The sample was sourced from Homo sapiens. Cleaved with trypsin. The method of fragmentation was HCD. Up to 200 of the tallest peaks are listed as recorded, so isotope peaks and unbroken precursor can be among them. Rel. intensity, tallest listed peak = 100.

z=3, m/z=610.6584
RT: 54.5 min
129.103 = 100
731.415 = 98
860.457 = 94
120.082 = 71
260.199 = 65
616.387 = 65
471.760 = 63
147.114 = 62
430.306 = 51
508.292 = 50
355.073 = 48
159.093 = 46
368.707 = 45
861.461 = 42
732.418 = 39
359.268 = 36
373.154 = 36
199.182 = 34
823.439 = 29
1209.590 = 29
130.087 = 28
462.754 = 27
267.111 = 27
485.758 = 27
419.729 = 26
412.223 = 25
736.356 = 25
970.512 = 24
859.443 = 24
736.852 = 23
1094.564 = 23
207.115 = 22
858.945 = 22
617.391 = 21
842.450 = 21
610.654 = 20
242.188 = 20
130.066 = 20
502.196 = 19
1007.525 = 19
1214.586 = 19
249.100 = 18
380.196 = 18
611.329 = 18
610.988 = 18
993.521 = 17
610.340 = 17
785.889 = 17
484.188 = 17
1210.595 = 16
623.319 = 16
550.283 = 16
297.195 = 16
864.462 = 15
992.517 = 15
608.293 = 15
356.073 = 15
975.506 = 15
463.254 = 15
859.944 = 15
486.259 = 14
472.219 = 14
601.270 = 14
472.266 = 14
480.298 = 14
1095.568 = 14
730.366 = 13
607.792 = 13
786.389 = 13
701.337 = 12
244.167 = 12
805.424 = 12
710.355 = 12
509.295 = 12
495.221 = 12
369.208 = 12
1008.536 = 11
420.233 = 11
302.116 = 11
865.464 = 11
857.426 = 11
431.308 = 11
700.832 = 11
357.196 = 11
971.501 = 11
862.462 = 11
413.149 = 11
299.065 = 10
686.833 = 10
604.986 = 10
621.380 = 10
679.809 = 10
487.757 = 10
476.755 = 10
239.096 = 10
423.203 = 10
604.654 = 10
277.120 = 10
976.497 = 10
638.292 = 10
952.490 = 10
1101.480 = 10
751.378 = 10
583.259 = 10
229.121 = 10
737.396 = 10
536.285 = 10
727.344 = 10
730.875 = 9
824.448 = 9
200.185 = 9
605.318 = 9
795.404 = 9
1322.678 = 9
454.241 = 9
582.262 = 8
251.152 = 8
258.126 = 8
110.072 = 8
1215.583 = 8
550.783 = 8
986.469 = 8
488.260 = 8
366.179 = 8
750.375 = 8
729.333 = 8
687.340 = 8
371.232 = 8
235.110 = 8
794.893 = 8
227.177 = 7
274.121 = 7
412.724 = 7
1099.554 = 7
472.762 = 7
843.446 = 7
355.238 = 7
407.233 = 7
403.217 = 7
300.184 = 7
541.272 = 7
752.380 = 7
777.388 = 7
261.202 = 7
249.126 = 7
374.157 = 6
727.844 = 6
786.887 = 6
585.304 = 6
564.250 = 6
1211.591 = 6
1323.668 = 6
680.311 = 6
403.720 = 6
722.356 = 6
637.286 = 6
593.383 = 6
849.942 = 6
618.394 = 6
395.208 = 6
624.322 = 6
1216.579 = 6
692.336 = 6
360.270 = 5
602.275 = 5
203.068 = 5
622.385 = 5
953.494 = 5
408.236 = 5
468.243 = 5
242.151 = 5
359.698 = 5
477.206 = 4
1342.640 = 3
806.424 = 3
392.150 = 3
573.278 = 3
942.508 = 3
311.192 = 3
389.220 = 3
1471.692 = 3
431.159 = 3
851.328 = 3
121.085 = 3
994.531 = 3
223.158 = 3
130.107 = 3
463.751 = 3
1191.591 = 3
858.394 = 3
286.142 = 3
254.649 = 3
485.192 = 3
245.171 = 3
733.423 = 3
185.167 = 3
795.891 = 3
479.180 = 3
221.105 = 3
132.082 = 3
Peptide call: LKEHIDSFEDWAVIK
Chance of being right: 99%
Modifications: none
Calculated mass: 1828.9359 Da
Backbone bonds with an ion: 14 of 14
Source protein: Ankyrin repeat and SOCS box protein 2 (ASB2, Q96Q27)
Location: 573-587
Observed mass: 1828.953 Da
Order not shown by the fragments: none
Matched peaks:
129.103 → y1-H2O
731.415 → y6
860.457 → y7
120.082 → F immonium
260.199 → y2
616.387 → y5
147.114 → y1
430.306 → y4
508.292 → b4
159.093 → W immonium
368.707 → b6 2+
861.461 → y7 M+1
732.418 → y6 M+1
359.268 → y3
373.154 → int. DWA
823.439 → b7
1209.590 → y10
130.087 → y1-NH3
267.111 → int. EH
485.758 → b8 2+
412.223 → b7 2+
736.356 → b12 2+
970.512 → b8
859.443 → y14 2+ M+1
736.852 → b12 2+ M+1
1094.564 → y9
207.115 → int. SF-CO
858.945 → y14 2+
617.391 → y5 M+1
842.450 → y7-H2O
610.654 → parent 3+
242.188 → b2
502.196 → int. EDWA
1007.525 → y8
1214.586 → b10
249.100 → int. EH-H2O
380.196 → int. EHI
610.988 → parent 3+ M+1
785.889 → b13 2+
1210.595 → y10 M+1
550.283 → b9 2+
608.293 → b10 2+ M+1
859.944 → y14 2+ M+2
486.259 → b8 2+ M+1
480.298 → a4
1095.568 → y9 M+1
730.366 → y12 2+
607.792 → b10 2+
786.389 → b13 2+ M+1
701.337 → b11 2+ M+1
805.424 → b7-H2O
509.295 → b4 M+1
495.221 → int. EHID
369.208 → b6 2+ M+1
1008.536 → y8 M+1
302.116 → int. DW
431.308 → y4 M+1
700.832 → b11 2+
357.196 → int. WAV
862.462 → y7 M+2
413.149 → int. EDW-H2O
604.986 → parent-H2O 3+ M+1
621.380 → b5
476.755 → b8-H2O 2+
604.654 → parent-H2O 3+
277.120 → int. FE
952.490 → b8-H2O
229.121 → int. ID
727.344 → b12-H2O 2+
824.448 → b7 M+1
605.318 → parent-H2O 3+ M+2
1322.678 → y11
251.152 → int. HI
258.126 → int. WA
110.072 → H immonium
1215.583 → b10 M+1
550.783 → b9 2+ M+1
366.179 → int. HID
371.232 → b3
235.110 → int. SF
794.893 → y13 2+
274.121 → int. DW-CO
412.724 → b7 2+ M+1
1099.554 → b9
843.446 → y7-H2O M+1
403.217 → b7-H2O 2+
300.184 → y5-NH3 2+
541.272 → b9-H2O 2+
261.202 → y2 M+1
249.126 → int. FE-CO
374.157 → int. DWA M+1
727.844 → b12-H2O 2+ M+1
786.887 → b13 2+ M+2
1211.591 → y10 M+2
403.720 → b7-H2O 2+ M+1
593.383 → a5
849.942 → y14-H2O 2+
618.394 → y5 M+2
395.208 → int. KEH
1216.579 → b10 M+2
360.270 → y3 M+1
203.068 → int. DS
622.385 → b5 M+1
953.494 → b8-H2O M+1
359.698 → b6-H2O 2+
806.424 → b7-H2O M+1
392.150 → int. FED
942.508 → a8
311.192 → b5 2+
1471.692 → b12
431.159 → int. EDW
121.085 → F immonium M+1
223.158 → int. HI-CO
130.107 → y1-H2O M+1
1191.591 → y10-H2O
254.649 → b4 2+
733.423 → y6 M+2
479.180 → int. DSFE